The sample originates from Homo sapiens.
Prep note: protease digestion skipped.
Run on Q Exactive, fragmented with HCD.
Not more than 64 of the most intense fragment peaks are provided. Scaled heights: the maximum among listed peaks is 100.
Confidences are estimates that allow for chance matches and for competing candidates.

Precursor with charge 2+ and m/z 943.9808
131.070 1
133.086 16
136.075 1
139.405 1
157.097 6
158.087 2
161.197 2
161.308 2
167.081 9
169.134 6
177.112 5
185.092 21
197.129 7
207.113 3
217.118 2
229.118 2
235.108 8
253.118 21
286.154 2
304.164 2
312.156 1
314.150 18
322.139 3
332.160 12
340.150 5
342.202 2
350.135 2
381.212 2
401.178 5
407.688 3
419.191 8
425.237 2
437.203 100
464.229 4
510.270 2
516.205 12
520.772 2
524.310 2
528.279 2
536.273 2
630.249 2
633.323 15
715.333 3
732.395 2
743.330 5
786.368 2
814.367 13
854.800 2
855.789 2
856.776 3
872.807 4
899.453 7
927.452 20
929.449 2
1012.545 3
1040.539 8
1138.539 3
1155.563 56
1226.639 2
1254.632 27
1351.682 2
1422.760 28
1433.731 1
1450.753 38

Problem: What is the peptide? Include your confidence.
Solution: REDDNIAIIDVPVPSFS
Reliability: very high, 99%

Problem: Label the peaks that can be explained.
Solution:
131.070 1 unknown
133.086 16 unknown
136.075 1 unknown
139.405 1 unknown
157.097 6 int PS-CO
158.087 2 unknown
161.197 2 unknown
161.308 2 unknown
167.081 9 int PS-H2O
169.134 6 int VP-CO
177.112 5 unknown
185.092 21 int PS
197.129 7 int VP
207.113 3 unknown
217.118 2 unknown
229.118 2 int ID
235.108 8 y2-H2O+
253.118 21 y2+
286.154 2 b2+
304.164 2 unknown
312.156 1 int DVP
314.150 18 int PSF-H2O
322.139 3 y3-H2O+
332.160 12 int PSF
340.150 5 y3+
342.202 2 int IID
350.135 2 unknown
381.212 2 int PVPS
401.178 5 b3+
407.688 3 unknown
419.191 8 y4-H2O+
425.237 2 int IDVP
437.203 100 y4+
464.229 4 b8++
510.270 2 unknown
516.205 12 b4+
520.772 2 b9++
524.310 2 unknown
528.279 2 int PVPSF
536.273 2 y5+
630.249 2 b5+
633.323 15 y6+
715.333 3 a6+
732.395 2 y7+
743.330 5 b6+
786.368 2 a7+
814.367 13 b7+
854.800 2 unknown
855.789 2 unknown
856.776 3 unknown
872.807 4 unknown
899.453 7 a8+
927.452 20 b8+
929.449 2 unknown
1012.545 3 a9+
1040.539 8 b9+
1138.539 3 b10-NH3+
1155.563 56 b10+
1226.639 2 a11+
1254.632 27 b11+
1351.682 2 b12+
1422.760 28 a13+
1433.731 1 b13-NH3+
1450.753 38 b13+

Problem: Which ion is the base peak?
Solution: It is y4+ at m/z 437.203: the last 4 residues (PSFS), charge 1+.